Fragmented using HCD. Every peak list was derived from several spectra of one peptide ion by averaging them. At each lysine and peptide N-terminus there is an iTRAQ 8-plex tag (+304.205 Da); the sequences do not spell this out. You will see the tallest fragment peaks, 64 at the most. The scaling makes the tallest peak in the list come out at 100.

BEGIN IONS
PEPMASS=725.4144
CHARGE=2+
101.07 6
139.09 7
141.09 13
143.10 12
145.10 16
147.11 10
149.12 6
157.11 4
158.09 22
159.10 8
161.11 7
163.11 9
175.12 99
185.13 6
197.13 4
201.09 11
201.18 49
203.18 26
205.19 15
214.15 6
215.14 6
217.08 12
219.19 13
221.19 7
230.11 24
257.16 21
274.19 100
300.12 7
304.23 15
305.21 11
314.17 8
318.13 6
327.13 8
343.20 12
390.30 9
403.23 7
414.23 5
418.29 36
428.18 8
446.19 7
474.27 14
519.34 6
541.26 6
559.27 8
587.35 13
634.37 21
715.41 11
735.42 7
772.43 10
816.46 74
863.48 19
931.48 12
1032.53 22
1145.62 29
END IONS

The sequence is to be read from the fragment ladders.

Precursor m/z 725.4144 at 2+ works out to 1448.814 Da neutral mass.

y ions, from the C-terminus, starting at water plus a proton (19.018):
y1 175.12: +156.10 = R
y2 274.19: +99.07 = V
y3 403.23: +129.04 = E
y4 474.27: +71.04 = A
y5 587.35: +113.08 = L/I
y6 715.41: +128.06 = Q
y7 816.46: +101.05 = T
y8 931.48: +115.02 = D
y9 1032.53: +101.05 = T
Remaining mass between the last y ion and MH+: 417.29 = L/I with the terminal +304.21

b series, reading in from the N-terminus, initial value a proton (1.007):
b1 418.29: +417.28 = L/I with the terminal +304.21
b2 519.34: +101.05 = T
b3 634.37: +115.03 = D
b4 735.42: +101.05 = T
b5 863.48: +128.06 = Q

Answer: the peptide is LTDTQLAEVR, with calculated mass 1448.814 Da. These steps cannot tell L from I.

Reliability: 99%
Peak annotations:
  101.07 Q immonium
  157.11 y1-H2O
  158.09 y1-NH3
  175.12 y1
  185.13 int. LA
  201.09 int. AE
  217.08 int. TD
  230.11 int. TQ
  257.16 y2-NH3
  274.19 y2
  300.12 int. TDT-H2O
  305.21 tag ion
  314.17 int. LAE
  318.13 int. TDT
  343.20 int. TQL
  390.30 a1
  403.23 y3
  414.23 int. TQLA
  418.29 b1
  446.19 int. TDTQ
  474.27 y4
  519.34 b2
  587.35 y5
  634.37 b3
  715.41 y6
  735.42 b4
  816.46 y7
  863.48 b5
  931.48 y8
  1032.53 y9